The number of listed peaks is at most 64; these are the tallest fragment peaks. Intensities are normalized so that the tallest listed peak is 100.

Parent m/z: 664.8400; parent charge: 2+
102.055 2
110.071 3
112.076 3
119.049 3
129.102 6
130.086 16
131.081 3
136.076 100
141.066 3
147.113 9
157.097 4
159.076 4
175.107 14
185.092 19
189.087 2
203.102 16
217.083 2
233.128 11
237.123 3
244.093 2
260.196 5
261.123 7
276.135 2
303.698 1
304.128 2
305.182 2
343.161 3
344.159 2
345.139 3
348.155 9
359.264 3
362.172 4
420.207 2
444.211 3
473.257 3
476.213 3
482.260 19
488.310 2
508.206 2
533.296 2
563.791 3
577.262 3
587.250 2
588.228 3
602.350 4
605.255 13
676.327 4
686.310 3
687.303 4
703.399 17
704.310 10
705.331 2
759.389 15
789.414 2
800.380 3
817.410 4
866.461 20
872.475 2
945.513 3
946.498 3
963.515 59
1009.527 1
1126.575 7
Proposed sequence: TTYPYTNEVLK, confident
Modified residues: none
Elemental formula: C61H93N13O20
Precursor error: -0.4 ppm
Backbone bonds with an ion: 9 of 10
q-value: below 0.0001
Protein match: NAD-dependent succinate-semialdehyde dehydrogenase (IGS65_007430, A0AAX1K196)
Protein positions: 5-15
Protein's organism: Streptococcus mutans
Observed mass: 1327.665 Da
Residues the ladder does not order: none
What each peak is:
E immonium	102.06
y1-18	129.10
y1-17	130.09
Y immonium	136.08
y1	147.11
a2	175.11
b2-18	185.09
b2	203.10
int. YP-28	233.13
int. NE	244.09
y2	260.20
int. YP	261.12
int. NEV	343.16
int. TYP-18	344.16
int. TNE	345.14
b3-18	348.16
y3	359.26
int. TYP	362.17
int. TNEV	444.21
y8-18^2	473.26
int. PYTN	476.21
y8^2	482.26
y4	488.31
int. YTNE	508.21
y9^2	563.79
y5	602.35
int. PYTNE	605.26
y6	703.40
y7	866.46
y8	963.52
y9	1126.58

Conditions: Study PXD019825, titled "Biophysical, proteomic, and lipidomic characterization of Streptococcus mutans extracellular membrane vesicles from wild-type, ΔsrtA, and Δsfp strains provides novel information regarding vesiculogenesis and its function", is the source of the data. The material is from Streptococcus mutans serotype C. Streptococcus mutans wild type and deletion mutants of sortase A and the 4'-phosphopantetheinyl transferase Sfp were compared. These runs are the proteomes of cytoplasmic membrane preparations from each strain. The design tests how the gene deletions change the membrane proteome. Conditions of this sample: material: cytoplasmic membrane; medium: Terleckyj defined medium; genotype: srtA deletion. The protease here was trypsin. Acquired on Q Exactive HF.